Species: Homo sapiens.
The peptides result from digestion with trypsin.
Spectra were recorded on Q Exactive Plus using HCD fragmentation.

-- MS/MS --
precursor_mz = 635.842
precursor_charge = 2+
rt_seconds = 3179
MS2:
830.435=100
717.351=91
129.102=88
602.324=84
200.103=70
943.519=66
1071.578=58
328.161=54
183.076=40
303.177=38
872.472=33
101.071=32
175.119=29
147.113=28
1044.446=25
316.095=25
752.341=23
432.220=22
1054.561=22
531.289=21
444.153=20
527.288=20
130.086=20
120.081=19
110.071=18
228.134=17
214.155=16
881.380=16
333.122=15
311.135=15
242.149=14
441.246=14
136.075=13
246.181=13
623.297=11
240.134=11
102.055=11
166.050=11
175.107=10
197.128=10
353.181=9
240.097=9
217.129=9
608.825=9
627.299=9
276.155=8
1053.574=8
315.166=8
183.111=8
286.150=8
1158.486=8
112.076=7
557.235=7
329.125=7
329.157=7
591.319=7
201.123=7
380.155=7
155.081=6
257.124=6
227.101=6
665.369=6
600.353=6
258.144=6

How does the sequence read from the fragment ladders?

The uncharged mass of the precursor at m/z 635.842 (2+) is 1269.669 Da.

y series | from C-terminus | start H2O + H+ (19.018):
y1 175.119: +156.101 = R
y2 303.177: +128.058 = Q
y3 432.220: +129.043 = E
y4 531.289: +99.069 = V
y5 602.324: +71.035 = A
y6 717.351: +115.027 = D
y7 830.435: +113.084 = L/I
y8 943.519: +113.084 = L/I
y9 1071.578: +128.059 = Q
Last y ion to MH+: 199.10 = a gap consistent with A + Q

b series | from N-terminus | start H+ (1.007):
b2 200.103: +199.096 = a gap consistent with A + Q
b3 328.161: +128.058 = Q
b4 441.246: +113.085 = L/I

From these steps alone: <gap 199.096>QLLDAVEQR. Each L may be isoleucine.

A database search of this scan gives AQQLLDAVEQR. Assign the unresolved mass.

199.096 = AQ (calculated 199.096)
Total: 1269.668 Da calculated, 1269.669 Da from the precursor.

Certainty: 99%
Peaks accounted for: 101.071 immonium Q; 102.055 immonium E; 175.119 y1; 183.076 b2-NH3; 200.103 b2; 214.155 internal-QL-CO; 242.149 internal-QL; 257.124 internal-QQ; 286.150 y2-NH3; 303.177 y2; 311.135 b3-NH3; 328.161 b3; 432.220 y3; 441.246 b4; 527.288 y9-H2O^2+; 531.289 y4; 591.319 y10-H2O^2+; 602.324 y5; 717.351 y6; 830.435 y7; 943.519 y8; 1053.574 y9-H2O; 1054.561 y9-NH3; 1071.578 y9
Likely interfering peptide: INYEESMMVR, charge 2, m/z 636.29; its peaks: 228.134 b2; 623.297 y5; 752.341 y6; 881.380 y7; 1044.446 y8; 1158.486 y9